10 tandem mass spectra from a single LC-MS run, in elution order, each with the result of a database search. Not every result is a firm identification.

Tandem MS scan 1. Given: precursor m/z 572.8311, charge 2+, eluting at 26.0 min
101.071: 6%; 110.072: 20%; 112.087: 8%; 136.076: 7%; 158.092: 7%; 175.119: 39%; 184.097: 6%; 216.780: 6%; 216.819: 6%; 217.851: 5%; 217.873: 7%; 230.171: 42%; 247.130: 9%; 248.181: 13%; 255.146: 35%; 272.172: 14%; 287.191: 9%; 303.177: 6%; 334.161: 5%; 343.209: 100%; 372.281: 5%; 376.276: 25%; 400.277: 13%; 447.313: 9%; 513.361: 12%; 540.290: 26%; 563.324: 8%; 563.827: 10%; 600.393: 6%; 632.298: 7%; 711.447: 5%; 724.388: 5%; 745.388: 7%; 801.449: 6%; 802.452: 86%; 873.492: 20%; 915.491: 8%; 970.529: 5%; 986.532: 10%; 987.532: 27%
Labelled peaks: 175.119: y1 +R | 272.172: y2 +P | 343.209: y3 +A | 632.298: y6 +SSD | 745.388: y7 +L | 287.191: b1 +[TMT6plex]-G | 400.277: b2 +L | 513.361: b3 +L | 600.393: b4 +S | 802.452: b6 +SD | 873.492: b7 +A | 158.092: y1-NH3 | 255.146: y2-NH3 | 372.281: a2 | 563.827: parent-H2O++ | 112.087: R-NH3 immonium | 230.171: cleaved tag
Match: [TMT6plex]-GLLSSDAPR
Confidence in the match: 0.99
Other possibilities: -
Elemental formula: C46[13C]4H86N13[15N]O16; Precursor mass error: +2.2 ppm; Explained intensity: 65%; Neutral mass: 1143.648 Da; Order taken from the database: S5-D6

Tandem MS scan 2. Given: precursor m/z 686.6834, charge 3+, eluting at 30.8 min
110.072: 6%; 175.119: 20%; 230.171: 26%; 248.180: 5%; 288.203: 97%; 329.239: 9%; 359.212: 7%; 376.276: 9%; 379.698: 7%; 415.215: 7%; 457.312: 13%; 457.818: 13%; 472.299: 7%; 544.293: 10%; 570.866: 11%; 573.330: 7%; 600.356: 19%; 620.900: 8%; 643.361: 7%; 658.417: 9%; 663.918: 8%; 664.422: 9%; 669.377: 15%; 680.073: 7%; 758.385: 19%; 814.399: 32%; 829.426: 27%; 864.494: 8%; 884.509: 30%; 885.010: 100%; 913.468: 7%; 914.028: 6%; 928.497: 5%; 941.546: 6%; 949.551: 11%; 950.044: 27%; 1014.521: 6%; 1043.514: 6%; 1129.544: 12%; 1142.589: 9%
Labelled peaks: 175.119: y1 +R | 814.399: y7 | 913.468: y8 +V | 1014.521: y9 +T | 1129.544: y10 +D | 359.212: b1 +[TMT6plex]-E | 544.293: b3 +AN | 643.361: b4 +V | 758.385: b5 +D | 829.426: b6 +A | 928.497: b7 +V | 1043.514: b8 +D | 110.072: H immonium | 230.171: cleaved tag
Match: [TMT6plex]-EANVDAVDTVGC[Carbamidomethyl]TALHR with an M+1 precursor
Confidence in the match: 0.99
Other possibilities: -
Elemental formula: C82[13C]4H142N25[15N]O30S; Explained intensity: 30%; Neutral mass: 2057.028 Da (M+1 peak); Order taken from the database: A2-N3, G11-H16

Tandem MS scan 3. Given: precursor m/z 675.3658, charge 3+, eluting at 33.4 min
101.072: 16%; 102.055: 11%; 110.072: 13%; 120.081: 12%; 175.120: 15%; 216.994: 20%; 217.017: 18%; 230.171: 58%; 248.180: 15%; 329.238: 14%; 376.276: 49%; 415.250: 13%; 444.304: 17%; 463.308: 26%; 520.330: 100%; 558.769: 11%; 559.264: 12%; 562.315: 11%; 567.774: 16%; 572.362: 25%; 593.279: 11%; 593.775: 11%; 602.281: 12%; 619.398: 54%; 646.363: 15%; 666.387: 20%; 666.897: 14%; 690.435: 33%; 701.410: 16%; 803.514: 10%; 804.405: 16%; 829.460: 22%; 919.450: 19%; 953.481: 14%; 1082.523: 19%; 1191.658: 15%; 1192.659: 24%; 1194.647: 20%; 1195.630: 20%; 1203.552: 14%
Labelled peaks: 376.276: y1 +K[TMT6plex] | 463.308: y2 +S | 520.330: y3 +G | 619.398: y4 +V | 690.435: y5 +A | 803.514: y6 +L | 415.250: b2 +[TMT6plex]-AN | 562.315: b3 +F | 919.450: b6 +NQD | 1203.552: b9-H2O | 101.072: Q immonium | 120.081: F immonium | 230.171: cleaved tag
Match: [TMT6plex]-ANFNQDNTSLAVGSK[TMT6plex]
Confidence in the match: 0.99
Other possibilities: -
Elemental formula: C81[13C]8H144N22[15N]2O29; Precursor mass error: +0.8 ppm; Explained intensity: 49%; Neutral mass: 2023.076 Da; Order taken from the database: A1-N2, N4-D6, N7-S9

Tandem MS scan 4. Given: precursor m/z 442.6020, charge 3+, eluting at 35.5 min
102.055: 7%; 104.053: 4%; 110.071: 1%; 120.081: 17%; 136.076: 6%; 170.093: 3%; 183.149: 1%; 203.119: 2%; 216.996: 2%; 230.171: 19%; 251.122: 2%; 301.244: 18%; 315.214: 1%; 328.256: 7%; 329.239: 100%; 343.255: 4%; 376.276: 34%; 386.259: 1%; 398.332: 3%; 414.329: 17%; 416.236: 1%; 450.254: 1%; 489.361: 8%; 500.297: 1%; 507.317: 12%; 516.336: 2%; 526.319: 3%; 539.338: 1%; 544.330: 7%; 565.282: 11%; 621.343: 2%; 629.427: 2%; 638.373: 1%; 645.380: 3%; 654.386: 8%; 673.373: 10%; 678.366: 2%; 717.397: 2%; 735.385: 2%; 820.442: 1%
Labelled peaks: 376.276: y1 +K[TMT6plex] | 489.361: y2 +I | 450.254: b2 +[TMT6plex]-GY | 565.282: b3 +D | 678.366: b4 +I | 735.385: b5 +G | 315.214: y4-H2O++ | 136.076: Y immonium | 230.171: cleaved tag
Match: [TMT6plex]-GYDIGTIK[TMT6plex] with an M+1 precursor
Confidence in the match: 0.99
Other possibilities: -
Elemental formula: C55[13C]8H103N11[15N]2O17; Explained intensity: 26%; Neutral mass: 1324.784 Da (M+1 peak); Order taken from the database: G1-Y2

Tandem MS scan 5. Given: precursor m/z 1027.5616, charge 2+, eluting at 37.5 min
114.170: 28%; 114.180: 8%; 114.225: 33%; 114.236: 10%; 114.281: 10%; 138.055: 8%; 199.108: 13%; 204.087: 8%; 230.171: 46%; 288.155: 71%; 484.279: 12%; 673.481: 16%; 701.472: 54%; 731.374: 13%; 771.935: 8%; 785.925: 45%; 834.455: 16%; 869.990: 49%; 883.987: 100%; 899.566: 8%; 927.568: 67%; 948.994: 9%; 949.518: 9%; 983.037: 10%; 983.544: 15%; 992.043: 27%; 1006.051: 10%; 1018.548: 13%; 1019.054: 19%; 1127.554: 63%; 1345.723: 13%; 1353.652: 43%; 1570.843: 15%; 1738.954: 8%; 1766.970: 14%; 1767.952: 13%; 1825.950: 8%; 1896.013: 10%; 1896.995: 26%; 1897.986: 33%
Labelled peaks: no ion series assigned
Match: no confident match
Neutral mass: 2053.109 Da

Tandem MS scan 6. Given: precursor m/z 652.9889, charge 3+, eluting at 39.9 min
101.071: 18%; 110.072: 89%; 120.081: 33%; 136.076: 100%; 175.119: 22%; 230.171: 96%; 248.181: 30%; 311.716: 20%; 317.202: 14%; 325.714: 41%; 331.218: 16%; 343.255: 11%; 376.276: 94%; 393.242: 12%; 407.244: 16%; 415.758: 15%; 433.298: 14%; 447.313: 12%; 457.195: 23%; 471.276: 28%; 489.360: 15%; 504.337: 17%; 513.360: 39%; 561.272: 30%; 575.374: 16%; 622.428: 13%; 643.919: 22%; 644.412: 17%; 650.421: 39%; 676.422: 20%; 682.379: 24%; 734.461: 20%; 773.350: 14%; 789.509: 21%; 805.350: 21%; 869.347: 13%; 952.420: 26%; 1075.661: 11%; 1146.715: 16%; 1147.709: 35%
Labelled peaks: 175.119: y1 +R | 869.347: y7 | 343.255: b1 +[TMT6plex]-L | 513.360: b3 +LG | 650.421: b4 +H | 325.714: b4++ | 407.244: b5++ +Y | 471.276: b6++ +Q | 805.350: y7-CH4SO | 952.420: y8-CH4SO | 622.428: a4 | 101.071: Q immonium | 110.072: H immonium | 120.081: F immonium | 136.076: Y immonium | 230.171: cleaved tag
Match: [TMT6plex]-LLGHYQFGMTEM[Oxidation]ER
Confidence in the match: 0.55
Other possibilities: [TMT6plex]-LLGHYQFGM[Oxidation]TEMER (confidence 0.40)
The fragments leave the site open.
Neutral mass: 1955.945 Da

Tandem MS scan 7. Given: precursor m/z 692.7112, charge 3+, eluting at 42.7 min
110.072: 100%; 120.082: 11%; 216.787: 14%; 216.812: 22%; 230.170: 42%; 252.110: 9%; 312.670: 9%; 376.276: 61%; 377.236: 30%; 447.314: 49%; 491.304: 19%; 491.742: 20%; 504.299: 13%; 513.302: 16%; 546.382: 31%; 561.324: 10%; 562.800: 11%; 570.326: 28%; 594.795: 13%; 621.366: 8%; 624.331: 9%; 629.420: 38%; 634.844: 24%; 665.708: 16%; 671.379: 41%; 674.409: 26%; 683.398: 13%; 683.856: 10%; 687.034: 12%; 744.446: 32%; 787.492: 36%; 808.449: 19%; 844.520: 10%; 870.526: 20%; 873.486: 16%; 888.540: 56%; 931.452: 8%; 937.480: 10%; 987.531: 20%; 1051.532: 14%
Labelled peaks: 376.276: y1 +K[TMT6plex] | 447.314: y2 +A | 546.382: y3 +V | 808.449: y5 +N[Deamidated]M[Oxidation] | 937.480: y6 +E | 1051.532: y7 +N | 594.795: y8++ +H | 377.236: b1 +[TMT6plex]-F | 561.324: b3 +PS | 674.409: b4 +L | 787.492: b5 +L | 888.540: b6 +T | 513.302: b7++ +H | 570.326: b8++ +N | 634.844: b9++ +E | 629.420: y4-CH4SO | 744.446: y5-CH4SO | 873.486: y6-CH4SO | 987.531: y7-CH4SO | 562.800: y8-CH4SO++ | 870.526: b6-H2O | 504.299: b7-H2O++ | 671.379: parent-CH4SO+++ | 687.034: parent-NH3+++ | 252.110: internal HN | 110.072: H immonium | 120.082: F immonium | 230.170: cleaved tag
Match: [TMT6plex]-FPSLLTHNEN[Deamidated]M[Oxidation]VAK[TMT6plex]
Confidence in the match: 0.99
Other possibilities: -
Elemental formula: C87[13C]8H152N20[15N]2O27S; Precursor mass error: -0.5 ppm; Explained intensity: 83%; Neutral mass: 2075.112 Da; Order taken from the database: P2-S3, N10-M11

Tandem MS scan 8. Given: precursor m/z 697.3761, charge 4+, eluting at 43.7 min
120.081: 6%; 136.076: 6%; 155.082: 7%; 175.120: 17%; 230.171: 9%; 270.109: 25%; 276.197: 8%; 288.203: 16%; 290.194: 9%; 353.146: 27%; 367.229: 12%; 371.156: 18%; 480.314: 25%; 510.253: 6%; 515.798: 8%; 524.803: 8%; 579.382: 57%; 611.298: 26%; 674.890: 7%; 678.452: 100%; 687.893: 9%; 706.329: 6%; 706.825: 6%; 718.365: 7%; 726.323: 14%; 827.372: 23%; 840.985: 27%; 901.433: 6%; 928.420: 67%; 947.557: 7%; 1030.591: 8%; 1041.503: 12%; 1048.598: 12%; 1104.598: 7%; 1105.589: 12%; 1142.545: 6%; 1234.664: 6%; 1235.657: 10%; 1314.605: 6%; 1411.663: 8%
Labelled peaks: 175.120: y1 +R | 840.985: y13++ | 718.365: b4 | 230.171: cleaved tag
Match: [TMT6plex]-DLMENC[Carbamidomethyl]IPNNQLSK[TMT6plex]PDALVR with an M+1 precursor
Confidence in the match: 0.55
Other possibilities: [TMT6plex]-HDLLQK[TMT6plex]TLGESQRTDC[Carbamidomethyl]SLAR (confidence 0.10); something unlisted (confidence 0.35)
The fragments do not clearly separate these candidates.
Neutral mass: 2785.475 Da (M+1 peak)

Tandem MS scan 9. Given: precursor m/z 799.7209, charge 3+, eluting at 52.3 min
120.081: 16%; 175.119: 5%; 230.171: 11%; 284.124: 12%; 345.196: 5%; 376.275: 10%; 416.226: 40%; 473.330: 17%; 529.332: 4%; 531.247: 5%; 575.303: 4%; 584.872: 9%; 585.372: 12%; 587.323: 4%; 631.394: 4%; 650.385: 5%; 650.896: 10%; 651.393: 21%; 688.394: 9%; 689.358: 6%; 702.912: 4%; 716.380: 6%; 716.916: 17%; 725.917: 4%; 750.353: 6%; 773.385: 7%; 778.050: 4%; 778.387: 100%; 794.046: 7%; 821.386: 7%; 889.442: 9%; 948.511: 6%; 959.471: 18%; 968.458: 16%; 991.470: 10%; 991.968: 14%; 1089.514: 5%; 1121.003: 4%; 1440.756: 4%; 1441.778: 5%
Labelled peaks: 175.119: y1 +R | 416.226: y4 +GSP | 531.247: y5 +D | 345.196: b1 +[TMT6plex]-D | 587.323: b3 +LE | 773.385: b5 +EG | 778.387: parent-CH4SO+++ | 794.046: parent-NH3+++ | 230.171: cleaved tag
Match: [TMT6plex]-DLEEGIQALM[Oxidation]QELEDGSPR + a sodium ion in place of a proton (+21.982 Da) (site open)
Confidence in the match: 0.40
Other possibilities: something unlisted (confidence 0.60)
Neutral mass: 2396.141 Da

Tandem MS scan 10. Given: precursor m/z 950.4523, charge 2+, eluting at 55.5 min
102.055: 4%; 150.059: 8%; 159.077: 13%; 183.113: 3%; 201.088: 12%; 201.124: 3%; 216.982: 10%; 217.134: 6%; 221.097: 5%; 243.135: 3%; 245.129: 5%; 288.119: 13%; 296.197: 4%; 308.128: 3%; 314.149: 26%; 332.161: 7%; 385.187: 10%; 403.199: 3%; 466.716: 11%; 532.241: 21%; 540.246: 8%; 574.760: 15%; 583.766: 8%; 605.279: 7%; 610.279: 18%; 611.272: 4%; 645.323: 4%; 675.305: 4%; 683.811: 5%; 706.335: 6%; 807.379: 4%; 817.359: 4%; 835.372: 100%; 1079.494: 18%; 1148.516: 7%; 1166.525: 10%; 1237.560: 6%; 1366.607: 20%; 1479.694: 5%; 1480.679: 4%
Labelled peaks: 150.059: y1 +M | 221.097: y2 +A | 308.128: y3 +S | 605.279: b3 +[TMT6plex]-MED | 706.335: b4 +T | 835.372: b5 +E | 1079.494: b7 +PF | 1166.525: b8 +S | 1237.560: b9 +A | 1366.607: b10 +E | 1479.694: b11 +L | 403.199: y4-H2O | 645.323: y6-H2O | 817.359: b5-H2O | 1148.516: b8-H2O | 807.379: a5 | 159.077: internal SA | 183.113: internal LS-H2O | 201.088: internal AE | 201.124: internal LS | 217.134: internal PF-CO | 243.135: internal EL | 245.129: internal PF | 288.119: internal SAE | 314.149: internal PFS-H2O | 332.161: internal PFS | 532.241: internal PFSAE | 102.055: E immonium
Match: [TMT6plex]-MEDTEPFSAELLSAM
Confidence in the match: 0.99
Other possibilities: -
Elemental formula: C79[13C]4H131N16[15N]O29S2; Precursor mass error: +2.9 ppm; Explained intensity: 76%; Neutral mass: 1898.890 Da; Order taken from the database: M1-D3, P6-F7

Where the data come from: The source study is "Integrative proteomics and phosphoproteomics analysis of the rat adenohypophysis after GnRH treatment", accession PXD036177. The origin of the sample is Rattus norvegicus. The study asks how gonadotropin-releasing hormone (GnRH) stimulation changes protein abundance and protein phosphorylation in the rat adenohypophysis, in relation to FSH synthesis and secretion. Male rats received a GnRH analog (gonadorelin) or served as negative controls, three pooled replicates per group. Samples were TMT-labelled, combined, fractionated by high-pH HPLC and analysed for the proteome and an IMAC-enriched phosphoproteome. Conditions of this sample: material: adenohypophysis; multiplexed conditions: negative control and GnRH (gonadorelin) treated. For digestion, trypsin was used. MS instrument: Q Exactive HF | fragmentation: HCD.